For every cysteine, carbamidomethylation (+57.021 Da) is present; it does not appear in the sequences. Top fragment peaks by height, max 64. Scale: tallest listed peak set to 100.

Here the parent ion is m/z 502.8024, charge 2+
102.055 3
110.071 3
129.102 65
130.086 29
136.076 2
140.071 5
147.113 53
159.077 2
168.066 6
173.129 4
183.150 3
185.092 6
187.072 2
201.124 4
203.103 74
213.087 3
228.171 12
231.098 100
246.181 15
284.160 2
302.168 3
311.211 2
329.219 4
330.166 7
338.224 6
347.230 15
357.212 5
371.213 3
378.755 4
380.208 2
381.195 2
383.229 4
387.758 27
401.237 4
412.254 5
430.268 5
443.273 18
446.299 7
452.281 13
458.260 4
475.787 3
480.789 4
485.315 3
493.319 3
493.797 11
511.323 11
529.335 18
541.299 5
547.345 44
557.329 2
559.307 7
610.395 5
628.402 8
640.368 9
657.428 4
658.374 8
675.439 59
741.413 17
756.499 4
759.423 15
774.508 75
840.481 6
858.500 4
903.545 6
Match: TEVKTVTVK
P(correct): 99%
Mods: none | Monoisotopic mass: 1003.5914 Da | Mass error: -1.1 ppm | Intensity explained: 90% | Precursor neutral mass: 1003.590 Da | Stretches of unproven order: none
Peak identities:
Imm-E 102.055
y1-H2O 129.102
y1-NH3 130.086
y1 147.113
int(TV-CO) 173.129
int(TV) 201.124
a2 203.103
b2-H2O 213.087
y2-H2O 228.171
b2 231.098
y2 246.181
a3 302.168
y3-H2O 329.219
b3 330.166
y6++ 338.224
y3 347.230
int(EVK) 357.212
b7-H2O++ 371.213
y7-H2O++ 378.755
y7++ 387.758
int(TVTV) 401.237
a4 430.268
y8-H2O++ 443.273
y4 446.299
y8++ 452.281
b4 458.260
precursor-H2O++ 493.797
y5-H2O 529.335
b5-H2O 541.299
y5 547.345
b5 559.307
b6-H2O 640.368
y6-H2O 657.428
b6 658.374
y6 675.439
b7-H2O 741.413
y7-H2O 756.499
b7 759.423
y7 774.508
b8-H2O 840.481
b8 858.500
y8 903.545

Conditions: The biological material was derived from Homo sapiens. Spectra were acquired by HCD fragmentation.